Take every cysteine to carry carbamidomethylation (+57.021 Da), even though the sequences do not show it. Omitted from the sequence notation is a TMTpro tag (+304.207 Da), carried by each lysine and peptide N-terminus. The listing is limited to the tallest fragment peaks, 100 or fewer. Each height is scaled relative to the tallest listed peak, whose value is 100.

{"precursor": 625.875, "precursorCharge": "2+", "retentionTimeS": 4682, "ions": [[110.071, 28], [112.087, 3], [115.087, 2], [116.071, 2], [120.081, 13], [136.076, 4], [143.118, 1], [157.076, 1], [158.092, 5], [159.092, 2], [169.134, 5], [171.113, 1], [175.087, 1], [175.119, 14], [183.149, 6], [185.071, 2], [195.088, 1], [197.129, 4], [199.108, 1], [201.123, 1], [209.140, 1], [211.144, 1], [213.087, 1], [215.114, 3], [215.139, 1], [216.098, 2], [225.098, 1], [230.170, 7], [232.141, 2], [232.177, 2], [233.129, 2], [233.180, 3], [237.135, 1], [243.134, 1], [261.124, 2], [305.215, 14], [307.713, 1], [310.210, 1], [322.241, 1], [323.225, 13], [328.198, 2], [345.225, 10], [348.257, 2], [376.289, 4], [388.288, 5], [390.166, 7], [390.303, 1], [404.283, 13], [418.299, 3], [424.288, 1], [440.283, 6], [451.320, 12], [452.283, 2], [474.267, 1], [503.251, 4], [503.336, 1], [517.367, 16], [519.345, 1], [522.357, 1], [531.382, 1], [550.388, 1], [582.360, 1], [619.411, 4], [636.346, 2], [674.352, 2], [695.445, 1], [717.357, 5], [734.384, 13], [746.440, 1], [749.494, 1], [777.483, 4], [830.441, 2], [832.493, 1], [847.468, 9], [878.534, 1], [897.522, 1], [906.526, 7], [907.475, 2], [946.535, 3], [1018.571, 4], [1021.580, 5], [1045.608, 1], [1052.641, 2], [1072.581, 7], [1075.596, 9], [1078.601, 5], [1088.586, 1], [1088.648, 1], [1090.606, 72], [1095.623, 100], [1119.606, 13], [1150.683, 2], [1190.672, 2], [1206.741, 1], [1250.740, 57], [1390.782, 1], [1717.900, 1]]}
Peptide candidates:
* VLPYELGR: 99%
Modified residues: only the fixed ones
Molecular formula: C52[13C]7H96N12[15N]2O15
Calculated monoisotopic mass: 1249.7355 Da
Backbone bonds with an ion: 6 of 7
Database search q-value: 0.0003
Organism: Rattus norvegicus
Observed mass: 1249.735 Da
Assignments: 112.087: imm(R-NH3), 136.076: imm(Y), 158.092: y1-NH3, 175.119: y1, 215.114: y2-NH3, 232.141: y2, 305.215: whole tag, 328.198: y3-NH3, 345.225: y3, 376.289: a1, 404.283: b1, 474.267: y4, 517.367: b2, 717.357: y6-NH3, 734.384: y6, 749.494: a4, 777.483: b4, 830.441: y7-NH3, 847.468: y7, 878.534: a5, 906.526: b5, 1250.740: parent

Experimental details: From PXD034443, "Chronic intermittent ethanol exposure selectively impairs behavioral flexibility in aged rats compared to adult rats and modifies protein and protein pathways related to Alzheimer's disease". Sample organism: Rattus norvegicus. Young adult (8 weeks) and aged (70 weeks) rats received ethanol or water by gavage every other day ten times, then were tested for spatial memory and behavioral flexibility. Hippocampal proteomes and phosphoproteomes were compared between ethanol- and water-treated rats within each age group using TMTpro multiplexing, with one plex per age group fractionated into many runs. Recorded for this sample: material: hippocampus; time: young adult (8 weeks old at start); tmt mix: ethanol gavage and water gavage rats; fraction: 8. The enzyme used for digestion was trypsin. Analysis was carried out on Q Exactive HF.